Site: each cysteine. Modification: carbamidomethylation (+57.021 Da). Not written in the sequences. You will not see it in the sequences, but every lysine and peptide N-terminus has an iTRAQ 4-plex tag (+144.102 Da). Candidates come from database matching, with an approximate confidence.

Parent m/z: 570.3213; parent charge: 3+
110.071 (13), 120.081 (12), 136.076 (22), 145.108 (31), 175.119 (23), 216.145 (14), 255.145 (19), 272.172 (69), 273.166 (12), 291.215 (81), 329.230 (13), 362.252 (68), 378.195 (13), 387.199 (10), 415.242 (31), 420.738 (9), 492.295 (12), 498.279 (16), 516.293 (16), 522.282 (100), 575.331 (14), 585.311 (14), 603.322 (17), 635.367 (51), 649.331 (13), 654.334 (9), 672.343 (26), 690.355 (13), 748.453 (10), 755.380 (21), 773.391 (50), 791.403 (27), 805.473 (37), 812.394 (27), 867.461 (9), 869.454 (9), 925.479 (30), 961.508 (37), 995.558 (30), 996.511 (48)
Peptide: QAATSSTIGLLCAK - 99%
Mods: only the fixed ones
Theoretical neutral mass: 1707.9433 Da
Error: -0.7 ppm
Intensity explained: 60%
Backbone bonds with an ion: 12 of 13
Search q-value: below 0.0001
Protein's organism: Mus musculus
Order taken from the database: none
Assigned peaks:
110.071 13 none
120.081 12 none
136.076 22 none
145.108 31 whole tag
175.119 23 none
216.145 14 none
255.145 19 none
272.172 69 none
273.166 12 b1
291.215 81 y1
329.230 13 none
362.252 68 y2
378.195 13 none
387.199 10 none
415.242 31 b3
420.738 9 none
492.295 12 none
498.279 16 b4-H2O
516.293 16 b4
522.282 100 y3
575.331 14 a5
585.311 14 b5-H2O
603.322 17 b5
635.367 51 y4
649.331 13 none
654.334 9 none
672.343 26 b6-H2O
690.355 13 b6
748.453 10 y5
755.380 21 none
773.391 50 b7-H2O
791.403 27 b7
805.473 37 y6
812.394 27 none
867.461 9 none
869.454 9 none
925.479 30 none
961.508 37 b9
995.558 30 none
996.511 48 none

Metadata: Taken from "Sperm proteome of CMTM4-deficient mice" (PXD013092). Sample organism: Mus musculus. Experimental condition: material: sperm; itraq mix: Cmtm4 knockout and wild type. The digesting enzyme was trypsin. The peptides were measured on Q Exactive.